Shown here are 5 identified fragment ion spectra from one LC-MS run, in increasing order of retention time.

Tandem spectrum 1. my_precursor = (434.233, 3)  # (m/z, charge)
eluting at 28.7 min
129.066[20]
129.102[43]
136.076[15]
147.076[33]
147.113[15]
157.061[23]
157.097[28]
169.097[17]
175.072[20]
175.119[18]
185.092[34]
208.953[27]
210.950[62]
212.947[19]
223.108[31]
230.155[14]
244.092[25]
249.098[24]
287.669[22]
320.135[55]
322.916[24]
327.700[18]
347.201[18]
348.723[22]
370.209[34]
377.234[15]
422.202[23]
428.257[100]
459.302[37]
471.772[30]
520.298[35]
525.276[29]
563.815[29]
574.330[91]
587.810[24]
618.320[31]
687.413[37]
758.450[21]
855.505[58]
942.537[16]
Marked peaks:
147.113,y1
459.302,y4
230.155,y4²⁺
574.330,y5
287.669,y5²⁺
687.413,y6
758.450,y7
855.505,y8
428.257,y8²⁺
942.537,y9
471.772,y9²⁺
520.298,y10²⁺
347.201,y10³⁺
563.815,y11²⁺
175.072,b2
129.102,y1-H2O
157.061,b2-H2O
244.092,b3-H2O
147.076,a2
157.097,internal GV
169.097,internal PA
185.092,internal SP
ID: SSSPSPALN[Deamidated]GVRK (0.99)
Protein match: Suppressor of cytokine signaling 6 (SOCS6, O14544)
Neutral mass: 1299.677 Da
Order not fixed by the main ion series: G10-R12

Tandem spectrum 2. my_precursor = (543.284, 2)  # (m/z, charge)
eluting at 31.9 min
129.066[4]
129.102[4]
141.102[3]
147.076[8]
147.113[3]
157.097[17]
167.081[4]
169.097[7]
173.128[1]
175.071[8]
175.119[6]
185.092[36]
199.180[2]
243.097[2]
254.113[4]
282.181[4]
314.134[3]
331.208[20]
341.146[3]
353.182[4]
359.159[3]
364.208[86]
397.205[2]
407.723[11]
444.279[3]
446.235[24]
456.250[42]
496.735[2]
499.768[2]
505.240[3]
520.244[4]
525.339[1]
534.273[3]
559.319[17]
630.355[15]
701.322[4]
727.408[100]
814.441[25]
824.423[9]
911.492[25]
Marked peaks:
175.119,y1
331.208,y3
446.235,y4
559.319,y5
630.355,y6
727.408,y7
364.208,y7²⁺
814.441,y8
407.723,y8²⁺
911.492,y9
456.250,y9²⁺
499.768,y10²⁺
175.071,b2
359.159,b4
254.113,b3-H2O
341.146,b4-H2O
147.076,a2
534.273,parent-H2O²⁺
129.102,internal GV-CO
141.102,internal PA-CO
157.097,internal GV
167.081,internal SP-H2O
169.097,internal PA
185.092,internal SP
282.181,internal PAL
353.182,internal PSPA
397.205,internal PALN[Deamidated]
ID: SSPSPALN[Deamidated]GVR (0.99)
Protein match: Suppressor of cytokine signaling 6 (SOCS6, O14544)
Neutral mass: 1084.553 Da
Order not fixed by the main ion series: G9-V10

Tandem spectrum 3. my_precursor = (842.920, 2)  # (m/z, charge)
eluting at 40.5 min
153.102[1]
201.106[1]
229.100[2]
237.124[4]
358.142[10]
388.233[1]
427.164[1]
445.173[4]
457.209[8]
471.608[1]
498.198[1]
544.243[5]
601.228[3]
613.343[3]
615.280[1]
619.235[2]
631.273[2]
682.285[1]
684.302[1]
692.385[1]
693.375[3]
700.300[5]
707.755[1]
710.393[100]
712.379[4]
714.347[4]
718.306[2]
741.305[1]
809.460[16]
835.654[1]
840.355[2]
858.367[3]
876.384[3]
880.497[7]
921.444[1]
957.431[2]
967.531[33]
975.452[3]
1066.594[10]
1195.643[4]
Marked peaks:
388.233,y4
613.343,y6
710.393,y7
809.460,y8
880.497,y9
967.531,y10
1066.594,y11
1195.643,y12
712.379,y14²⁺
619.235,b6
718.306,b7
876.384,b9
975.452,b10
693.375,y7-NH3
601.228,b6-H2O
700.300,b7-H2O
858.367,b9-H2O
957.431,b10-H2O
201.106,internal PM-CO
229.100,internal PM
358.142,internal PME
445.173,internal SPME
457.209,internal PMEV
544.243,internal PMEVS
615.280,internal PMEVSA
ID: SSSPMEVSAVPPQVGGR (0.99)
Protein match: Suppressor of cytokine signaling 6 (SOCS6, O14544)
Neutral mass: 1683.825 Da
Order not fixed by the main ion series: P4-M5, P12-Q13, V14-R17

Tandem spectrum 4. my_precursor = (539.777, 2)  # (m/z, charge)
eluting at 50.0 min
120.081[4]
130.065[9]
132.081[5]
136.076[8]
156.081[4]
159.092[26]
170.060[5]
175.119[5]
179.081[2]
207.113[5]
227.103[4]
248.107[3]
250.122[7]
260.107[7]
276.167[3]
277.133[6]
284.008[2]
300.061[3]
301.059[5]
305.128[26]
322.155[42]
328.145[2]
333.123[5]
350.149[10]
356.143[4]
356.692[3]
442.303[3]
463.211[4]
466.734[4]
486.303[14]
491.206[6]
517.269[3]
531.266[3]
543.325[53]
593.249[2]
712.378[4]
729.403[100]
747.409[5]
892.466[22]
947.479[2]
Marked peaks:
175.119,y1
276.167,y2
486.303,y4
543.325,y5
729.403,y6
892.466,y7
350.149,b2
593.249,b4
712.378,y6-NH3
356.692,y6-NH3²⁺
322.155,a2
531.266,parent-NH3²⁺
136.076,immonium Y
159.092,immonium W
ID: WYWGPITR (0.99)
Protein match: Suppressor of cytokine signaling 6 (SOCS6, O14544)
Neutral mass: 1077.539 Da
Order not fixed by the main ion series: P5-I6

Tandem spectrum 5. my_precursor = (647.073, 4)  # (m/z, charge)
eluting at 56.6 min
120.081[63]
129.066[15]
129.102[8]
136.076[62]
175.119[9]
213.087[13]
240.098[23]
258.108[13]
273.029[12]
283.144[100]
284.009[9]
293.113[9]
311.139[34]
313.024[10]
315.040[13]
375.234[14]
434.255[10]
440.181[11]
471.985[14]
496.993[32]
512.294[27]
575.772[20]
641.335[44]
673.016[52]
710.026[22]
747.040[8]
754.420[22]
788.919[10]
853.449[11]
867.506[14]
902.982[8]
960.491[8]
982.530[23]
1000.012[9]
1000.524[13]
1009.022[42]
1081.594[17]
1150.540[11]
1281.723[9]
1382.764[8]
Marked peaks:
175.119,y1
375.234,y3
512.294,y4
641.335,y5
754.420,y6
867.506,y7
434.255,y7²⁺
982.530,y8
1081.594,y9
1281.723,y11
1382.764,y12
788.919,y14²⁺
853.449,y15²⁺
902.982,y16²⁺
960.491,y17²⁺
1009.022,y18²⁺
673.016,y18³⁺
311.139,b2
440.181,b3
1000.012,y18-H2O²⁺
283.144,a2
213.087,internal PD
240.098,internal EQ-H2O
258.108,internal EQ
293.113,internal YE
120.081,immonium F
136.076,immonium Y
ID: FYEQPDVEGHTSIVDLIEHSIR picked at isotope +1 (0.90)
Protein match: Suppressor of cytokine signaling 6 (SOCS6, O14544)
Neutral mass: 2584.263 Da (M+1 peak)
Order not fixed by the main ion series: F1-Y2, G9-H10, S12-I13, S20-I21

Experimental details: Species: Homo sapiens. MS2 fragmentation method: HCD.